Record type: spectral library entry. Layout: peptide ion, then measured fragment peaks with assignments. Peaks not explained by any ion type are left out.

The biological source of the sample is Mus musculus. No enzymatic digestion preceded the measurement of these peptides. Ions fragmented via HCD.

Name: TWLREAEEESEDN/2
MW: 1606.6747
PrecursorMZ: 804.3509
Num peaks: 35
102.0558 43 imm(E)
133.0614 77 y1
159.0923 10 imm(W)
189.0877 13 internal ES-CO
199.0721 21 internal ES-H2O
217.0827 44 internal ES
227.0670 9 internal ED-H2O
230.0780 22 y2-H2O
231.0620 42 y2-NH3
241.0827 11 internal EE-H2O
245.0776 15 internal ED
248.0886 100 y2
259.0934 11 internal EE
260.1403 41 a2
288.1352 50 b2
314.0993 9 internal SED-H2O
332.1099 38 internal SED
359.1208 10 y3-H2O
377.1318 8 y3
446.1534 9 y4-H2O
464.1642 15 y4
557.3220 11 b4
572.7693 9 b9++
607.2802 10 b10-H2O++
686.3637 9 b5
757.4030 22 b6
886.4445 39 b7
1015.4875 43 b8
1116.5359 11 a9
1144.5308 55 b9
1231.5640 23 b10
1320.5605 9 y11
1332.6119 12 a11
1360.6075 34 b11
1475.6338 18 b12
How sure: 99%